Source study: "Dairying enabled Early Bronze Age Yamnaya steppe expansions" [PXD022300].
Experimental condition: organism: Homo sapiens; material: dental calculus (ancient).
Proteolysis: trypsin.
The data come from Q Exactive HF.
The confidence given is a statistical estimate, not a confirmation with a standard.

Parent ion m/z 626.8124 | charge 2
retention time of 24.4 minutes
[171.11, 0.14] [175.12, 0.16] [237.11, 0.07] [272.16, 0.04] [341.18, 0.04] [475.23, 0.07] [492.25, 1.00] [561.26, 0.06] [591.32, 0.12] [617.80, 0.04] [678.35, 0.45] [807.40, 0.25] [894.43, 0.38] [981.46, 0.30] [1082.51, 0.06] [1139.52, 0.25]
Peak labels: y1 +R (175.12); y4 +PGY (492.25); y5 +V (591.32); y6 +S (678.35); y7 +E (807.40); y8 +S (894.43); y9 +S (981.46); y10 +T (1082.51); y11 +G (1139.52); b2 +IG (171.11); b3 +T (272.16); y4-NH3 (475.23); y11-H2O^2 (561.26); b4-H2O (341.18); prec-H2O^2 (617.80)
Leading candidate: IGTSSESVPGYR
Confidence in the match: 99%
PTMs: none | Elemental formula: C53H85N15O20 | Calculated monoisotopic mass: 1251.6095 Da | Precursor mass error: +0.6 ppm | Intensity explained: 98% | Bonds covered: 9 of 11 | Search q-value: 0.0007 | Order not fixed by the main ion series: P9-Y11